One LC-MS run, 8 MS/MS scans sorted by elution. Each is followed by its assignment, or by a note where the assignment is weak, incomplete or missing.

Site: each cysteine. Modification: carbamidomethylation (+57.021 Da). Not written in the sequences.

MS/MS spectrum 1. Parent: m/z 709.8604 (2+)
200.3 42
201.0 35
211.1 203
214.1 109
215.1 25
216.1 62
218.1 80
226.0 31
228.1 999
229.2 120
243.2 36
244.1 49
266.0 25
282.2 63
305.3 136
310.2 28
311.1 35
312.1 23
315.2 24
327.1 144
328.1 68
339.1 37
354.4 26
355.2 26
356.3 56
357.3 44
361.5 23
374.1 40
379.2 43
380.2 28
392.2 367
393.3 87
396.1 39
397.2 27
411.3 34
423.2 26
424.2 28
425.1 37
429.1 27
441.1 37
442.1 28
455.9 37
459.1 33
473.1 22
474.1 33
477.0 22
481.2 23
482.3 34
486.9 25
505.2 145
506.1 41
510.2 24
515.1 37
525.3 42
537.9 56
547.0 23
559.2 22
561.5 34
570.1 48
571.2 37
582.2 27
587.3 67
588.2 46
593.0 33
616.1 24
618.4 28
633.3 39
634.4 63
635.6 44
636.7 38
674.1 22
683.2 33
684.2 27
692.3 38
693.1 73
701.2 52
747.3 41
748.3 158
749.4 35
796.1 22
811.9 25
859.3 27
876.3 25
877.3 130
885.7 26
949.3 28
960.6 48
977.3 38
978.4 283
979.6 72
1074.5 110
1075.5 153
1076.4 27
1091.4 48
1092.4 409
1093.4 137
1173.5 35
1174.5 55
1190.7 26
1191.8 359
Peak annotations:
b2-NH3 211.1
y2 218.1
b2 228.1
y3 305.3
b3-NH3 310.2
b3 327.1
y4-H2O 374.1
y4 392.2
y4 M+1 393.3
b4-H2O 423.2
b4-NH3 424.2
b4 441.1
y5 505.2
y5 M+1 506.1
b5-NH3 525.3
y6 634.4
y7 748.3
y7 M+1 749.4
y8 877.3
y9 978.4
y9 M+1 979.6
y10-H2O 1074.5
y10-NH3 1075.5
y10-NH3 M+1 1076.4
y10 1092.4
y10 M+1 1093.4
y11-NH3 1174.5
y11 1191.8
Putative peptide: INVNTENQ(deam)ISSAK, probability 60% or INVNTEN(deam)QISSAK, probability 40%
The fragments leave the site open.

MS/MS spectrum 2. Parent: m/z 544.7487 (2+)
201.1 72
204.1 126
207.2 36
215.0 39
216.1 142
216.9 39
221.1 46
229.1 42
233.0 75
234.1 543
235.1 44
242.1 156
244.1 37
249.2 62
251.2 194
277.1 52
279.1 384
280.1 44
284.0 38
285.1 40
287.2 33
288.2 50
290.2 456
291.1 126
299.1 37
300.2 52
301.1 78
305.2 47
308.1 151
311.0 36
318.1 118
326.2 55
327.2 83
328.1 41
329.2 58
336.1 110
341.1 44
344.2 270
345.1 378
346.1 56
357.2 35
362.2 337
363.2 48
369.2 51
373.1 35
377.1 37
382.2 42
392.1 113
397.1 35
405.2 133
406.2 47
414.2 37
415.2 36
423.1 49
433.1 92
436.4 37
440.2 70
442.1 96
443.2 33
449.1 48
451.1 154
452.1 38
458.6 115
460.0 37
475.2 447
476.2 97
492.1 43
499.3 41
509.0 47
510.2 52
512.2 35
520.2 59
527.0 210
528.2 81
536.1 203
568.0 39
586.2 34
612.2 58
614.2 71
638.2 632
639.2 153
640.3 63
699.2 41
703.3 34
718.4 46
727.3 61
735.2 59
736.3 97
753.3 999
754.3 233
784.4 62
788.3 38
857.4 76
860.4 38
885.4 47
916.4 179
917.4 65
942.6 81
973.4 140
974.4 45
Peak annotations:
y2-H2O 216.1
y2 234.1
a3 308.1
b3-H2O 318.1
b3 336.1
y3-H2O 344.2
y3-NH3 345.1
y3 362.2
y3 M+1 363.2
b4-H2O 433.1
b4 451.1
b4 M+1 452.1
y7++ 458.6
y4 475.2
y4 M+1 476.2
b5 614.2
y5 638.2
y5 M+1 639.2
b6 727.3
y6-NH3 736.3
y6 753.3
y6 M+1 754.3
y7 916.4
y7 M+1 917.4
y8 973.4
y8 M+1 974.4
Putative peptide: N(deam)GYDYLQSK, probability 99%

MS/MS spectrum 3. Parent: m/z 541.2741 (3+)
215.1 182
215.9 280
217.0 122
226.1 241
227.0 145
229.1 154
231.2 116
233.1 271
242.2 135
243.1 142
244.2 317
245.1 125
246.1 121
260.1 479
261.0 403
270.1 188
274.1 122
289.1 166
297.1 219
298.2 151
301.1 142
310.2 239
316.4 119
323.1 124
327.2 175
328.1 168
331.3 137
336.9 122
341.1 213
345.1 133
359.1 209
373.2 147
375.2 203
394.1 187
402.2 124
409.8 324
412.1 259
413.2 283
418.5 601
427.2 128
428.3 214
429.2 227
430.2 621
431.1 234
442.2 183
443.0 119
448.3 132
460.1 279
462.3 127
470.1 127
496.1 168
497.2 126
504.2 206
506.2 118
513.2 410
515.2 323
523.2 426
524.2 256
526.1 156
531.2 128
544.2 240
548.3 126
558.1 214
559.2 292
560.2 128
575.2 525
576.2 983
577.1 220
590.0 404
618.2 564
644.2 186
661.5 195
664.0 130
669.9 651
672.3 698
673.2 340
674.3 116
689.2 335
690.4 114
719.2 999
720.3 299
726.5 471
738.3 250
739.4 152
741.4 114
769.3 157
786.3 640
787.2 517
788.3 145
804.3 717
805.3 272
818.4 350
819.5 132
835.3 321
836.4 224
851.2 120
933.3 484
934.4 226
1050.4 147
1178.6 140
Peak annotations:
a2 or b4++ 215.1
y2 260.1
b6++ 345.1
y3 375.2
y7++ 409.8
y4 504.2
b5-H2O 558.1
b5-NH3 559.2
b5-NH3 M+1 560.2
b5 576.2
b5 M+1 577.1
y5 618.2
b6-NH3 672.3
b6-NH3 M+1 673.2
b6 689.2
y6 719.2
y6 M+1 720.3
b13++ or y13-H2O++ 738.3
b7 804.3
b7 M+1 805.3
y7 818.4
y7 M+1 819.5
y8 933.3
y8 M+1 934.4
Putative peptide: KNGEFIDVTNEDLK, probability 99%

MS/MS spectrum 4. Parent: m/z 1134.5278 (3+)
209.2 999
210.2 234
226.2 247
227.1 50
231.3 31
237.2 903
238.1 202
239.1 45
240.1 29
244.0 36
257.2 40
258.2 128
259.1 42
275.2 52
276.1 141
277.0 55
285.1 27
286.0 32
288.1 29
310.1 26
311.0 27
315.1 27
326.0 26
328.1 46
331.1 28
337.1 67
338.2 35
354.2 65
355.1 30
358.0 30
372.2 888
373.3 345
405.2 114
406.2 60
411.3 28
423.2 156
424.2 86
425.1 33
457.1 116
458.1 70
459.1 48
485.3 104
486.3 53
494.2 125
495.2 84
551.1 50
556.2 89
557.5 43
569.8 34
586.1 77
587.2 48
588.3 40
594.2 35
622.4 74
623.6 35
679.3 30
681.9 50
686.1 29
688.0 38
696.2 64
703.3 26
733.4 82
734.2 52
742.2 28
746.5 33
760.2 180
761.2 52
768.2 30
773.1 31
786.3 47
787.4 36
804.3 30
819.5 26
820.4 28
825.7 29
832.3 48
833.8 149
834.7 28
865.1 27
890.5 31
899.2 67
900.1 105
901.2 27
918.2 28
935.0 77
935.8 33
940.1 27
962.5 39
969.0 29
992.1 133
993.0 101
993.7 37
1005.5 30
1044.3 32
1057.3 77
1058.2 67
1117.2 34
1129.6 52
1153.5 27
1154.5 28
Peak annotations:
a2 209.2
b2 237.2
y2-H2O 257.2
y2-NH3 258.2
y2 275.2
b5++ 276.1
y3-H2O 354.2
y3 372.2
b3-H2O 405.2
b3 423.2
y4 485.3
b4 494.2
b16+++ 556.2
b7 679.3
y6 733.4
b15++ 760.2
b16++ 833.8
b19++ 992.1
Putative peptide: HVWAGAGSVN(deam)ESGHEFMANMPTEEVFTLPQK, probability 85%

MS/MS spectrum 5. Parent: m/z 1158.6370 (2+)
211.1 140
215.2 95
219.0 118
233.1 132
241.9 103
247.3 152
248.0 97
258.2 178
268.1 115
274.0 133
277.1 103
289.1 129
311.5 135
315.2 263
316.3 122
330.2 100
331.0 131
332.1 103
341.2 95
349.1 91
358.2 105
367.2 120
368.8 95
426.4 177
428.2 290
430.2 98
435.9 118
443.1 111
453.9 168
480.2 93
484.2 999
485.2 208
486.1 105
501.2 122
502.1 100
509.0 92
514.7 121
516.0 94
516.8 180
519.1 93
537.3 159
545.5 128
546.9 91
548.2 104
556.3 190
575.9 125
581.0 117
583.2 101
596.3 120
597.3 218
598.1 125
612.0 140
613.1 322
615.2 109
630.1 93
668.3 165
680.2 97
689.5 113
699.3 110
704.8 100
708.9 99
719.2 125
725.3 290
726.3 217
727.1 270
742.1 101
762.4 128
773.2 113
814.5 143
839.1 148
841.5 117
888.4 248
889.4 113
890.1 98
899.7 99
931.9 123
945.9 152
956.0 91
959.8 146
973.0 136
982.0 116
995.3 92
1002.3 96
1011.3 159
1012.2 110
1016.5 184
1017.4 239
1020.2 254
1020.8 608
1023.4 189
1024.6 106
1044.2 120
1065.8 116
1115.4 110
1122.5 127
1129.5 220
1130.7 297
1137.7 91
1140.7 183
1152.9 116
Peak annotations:
y2 274.0
b2 277.1
y4 484.2
y4 M+1 485.2
b4-H2O 516.0
y5 597.3
y6 668.3
y7 725.3
y8 888.4
b9 1002.3
y9 1016.5
b10 1115.4
y10 1129.5
Putative peptide: FEPCGLGQLIALQYGAIPIVR with an M+1 precursor, probability 98%

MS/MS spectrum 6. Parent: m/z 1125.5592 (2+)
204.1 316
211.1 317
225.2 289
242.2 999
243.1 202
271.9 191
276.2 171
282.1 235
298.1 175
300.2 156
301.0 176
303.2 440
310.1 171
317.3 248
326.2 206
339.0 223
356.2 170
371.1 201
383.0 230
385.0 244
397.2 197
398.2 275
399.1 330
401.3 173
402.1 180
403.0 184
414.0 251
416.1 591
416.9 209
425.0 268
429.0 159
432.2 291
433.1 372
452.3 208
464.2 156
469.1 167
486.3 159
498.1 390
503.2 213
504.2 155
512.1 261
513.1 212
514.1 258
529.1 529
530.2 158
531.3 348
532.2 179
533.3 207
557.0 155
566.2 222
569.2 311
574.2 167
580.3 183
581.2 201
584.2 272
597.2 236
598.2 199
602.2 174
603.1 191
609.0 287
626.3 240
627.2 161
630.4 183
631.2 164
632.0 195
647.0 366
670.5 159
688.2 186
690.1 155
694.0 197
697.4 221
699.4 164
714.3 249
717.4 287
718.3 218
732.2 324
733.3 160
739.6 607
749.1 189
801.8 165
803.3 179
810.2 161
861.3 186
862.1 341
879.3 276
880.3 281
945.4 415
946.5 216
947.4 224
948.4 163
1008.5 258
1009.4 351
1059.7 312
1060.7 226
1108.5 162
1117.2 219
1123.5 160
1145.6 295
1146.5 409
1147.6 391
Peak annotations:
b2-NH3 225.2
b2 242.2
y2 303.2
b4-NH3 397.2
y4 503.2
b5 529.1
b5 M+1 530.2
b6 626.3
y6 732.2
y6 M+1 733.3
b7 739.6
y8 1008.5
y9 1123.5
Putative peptide: IQN(deam)GDPIAGLFDEFTQTVQR, probability 75%

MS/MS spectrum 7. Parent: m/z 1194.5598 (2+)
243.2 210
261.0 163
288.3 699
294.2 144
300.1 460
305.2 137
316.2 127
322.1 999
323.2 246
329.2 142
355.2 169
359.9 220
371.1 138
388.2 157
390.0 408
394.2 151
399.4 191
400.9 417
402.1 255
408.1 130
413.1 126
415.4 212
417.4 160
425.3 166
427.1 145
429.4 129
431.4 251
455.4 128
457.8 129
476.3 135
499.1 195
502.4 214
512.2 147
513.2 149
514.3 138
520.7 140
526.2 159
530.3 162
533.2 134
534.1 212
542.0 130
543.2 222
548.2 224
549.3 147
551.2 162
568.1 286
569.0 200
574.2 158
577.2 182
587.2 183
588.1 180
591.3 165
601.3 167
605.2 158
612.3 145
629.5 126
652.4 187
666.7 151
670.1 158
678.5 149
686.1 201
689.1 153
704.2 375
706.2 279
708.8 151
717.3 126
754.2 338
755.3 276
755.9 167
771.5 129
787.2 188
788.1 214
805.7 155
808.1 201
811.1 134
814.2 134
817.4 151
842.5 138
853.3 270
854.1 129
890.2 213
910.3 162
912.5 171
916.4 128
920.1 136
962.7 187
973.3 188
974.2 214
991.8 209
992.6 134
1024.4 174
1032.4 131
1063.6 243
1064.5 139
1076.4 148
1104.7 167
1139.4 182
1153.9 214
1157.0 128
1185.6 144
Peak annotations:
b3 288.3
y2 322.1
b4 400.9
b5 548.2
y4 568.1
a6 577.2
b6-H2O 587.2
b6 605.2
b7 704.2
y6 754.2
y7 853.3
b10-H2O 973.3
Putative peptide: TGELFGVTDALPM(ox)WVADMDFR with an M+1 precursor, probability 99%

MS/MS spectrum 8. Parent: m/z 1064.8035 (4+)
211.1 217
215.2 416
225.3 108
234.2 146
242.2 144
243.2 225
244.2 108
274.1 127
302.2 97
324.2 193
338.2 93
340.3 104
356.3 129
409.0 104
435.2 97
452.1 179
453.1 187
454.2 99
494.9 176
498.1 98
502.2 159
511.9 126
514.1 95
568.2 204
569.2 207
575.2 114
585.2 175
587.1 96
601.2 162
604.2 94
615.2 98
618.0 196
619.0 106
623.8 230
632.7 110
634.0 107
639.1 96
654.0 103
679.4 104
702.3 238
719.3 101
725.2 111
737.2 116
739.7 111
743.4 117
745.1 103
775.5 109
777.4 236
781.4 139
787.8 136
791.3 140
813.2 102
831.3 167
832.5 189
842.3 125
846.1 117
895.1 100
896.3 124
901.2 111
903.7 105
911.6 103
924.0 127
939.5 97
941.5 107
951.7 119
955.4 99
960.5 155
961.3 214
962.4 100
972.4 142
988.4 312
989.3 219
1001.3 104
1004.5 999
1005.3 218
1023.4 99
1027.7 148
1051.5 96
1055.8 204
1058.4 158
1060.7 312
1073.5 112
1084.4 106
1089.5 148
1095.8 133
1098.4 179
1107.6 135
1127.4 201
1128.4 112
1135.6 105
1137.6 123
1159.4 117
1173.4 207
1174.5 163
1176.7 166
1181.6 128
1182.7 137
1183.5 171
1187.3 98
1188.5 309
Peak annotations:
a2 215.2
y2 234.2
b2 243.2
b3 340.3
b4 453.1
b7 781.4
y8 988.4
y8 M+1 989.3
Putative peptide: EIPILQSADSHTTIWVLVHEADM(ox)VPAVNALHEVFELSK with an M+1 precursor, probability 75% or EIPILQSADSHTTIWVLVHEADM(ox)VPAVN(deam)ALHEVFELSK, probability 5%
Either deamidation, or the instrument picked a heavier isotope.

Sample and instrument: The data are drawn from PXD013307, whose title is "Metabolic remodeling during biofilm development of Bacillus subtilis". The sample was obtained from Bacillus subtilis subsp. subtilis NCIB 3610 = ATCC 6051 = DSM 10. Time-resolved study of metabolic remodeling during pellicle biofilm development in Bacillus subtilis, combining metabolomics, transcriptomics and proteomics. Biofilm cells were sampled at time points from 8 to 32 hours of growth; these runs are proteomic analyses of late biofilm time points. Conditions of this sample: strain: NCIB 3610; material: pellicle biofilm cells; time: 32 h. The sample was digested using trypsin. Dissociation method: HCD. MS2 resolution: low (0.5 m/z tolerance).